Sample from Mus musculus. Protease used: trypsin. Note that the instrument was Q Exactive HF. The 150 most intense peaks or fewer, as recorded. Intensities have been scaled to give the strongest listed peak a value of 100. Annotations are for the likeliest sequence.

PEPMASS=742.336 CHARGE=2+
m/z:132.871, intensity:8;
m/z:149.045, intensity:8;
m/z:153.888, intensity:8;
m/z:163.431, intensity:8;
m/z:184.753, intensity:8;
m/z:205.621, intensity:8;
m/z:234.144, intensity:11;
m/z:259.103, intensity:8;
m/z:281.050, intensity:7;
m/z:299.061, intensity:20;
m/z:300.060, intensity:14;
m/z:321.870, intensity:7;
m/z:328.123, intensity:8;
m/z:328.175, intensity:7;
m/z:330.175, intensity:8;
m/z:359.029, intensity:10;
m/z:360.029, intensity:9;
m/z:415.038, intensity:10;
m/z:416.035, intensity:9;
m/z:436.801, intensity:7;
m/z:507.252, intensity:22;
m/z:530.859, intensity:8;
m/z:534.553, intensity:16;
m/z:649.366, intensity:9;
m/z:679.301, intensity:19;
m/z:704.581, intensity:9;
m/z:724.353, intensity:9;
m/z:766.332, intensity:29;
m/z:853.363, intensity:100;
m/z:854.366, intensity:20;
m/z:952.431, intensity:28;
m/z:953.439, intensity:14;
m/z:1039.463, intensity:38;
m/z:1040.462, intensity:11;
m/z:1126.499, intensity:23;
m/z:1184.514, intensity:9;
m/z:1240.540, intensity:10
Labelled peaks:
ion	m/z
y5	507.252
y7	679.301
y8	766.332
y9	853.363
y10	952.431
y11	1039.463
y12	1126.499
y14	1240.540
int GSGG	259.103
y9 isotope	854.366
y10 isotope	953.439
y11 isotope	1040.462
First choice: VGSGGSSVSSGDASSSR [99%]
Monoisotopic mass: 1482.6546 Da
Source protein: E3 ubiquitin-protein ligase TRIM41 (Trim41, Q5NCC3)
Residues: 513-529
Observed mass: 1482.657 Da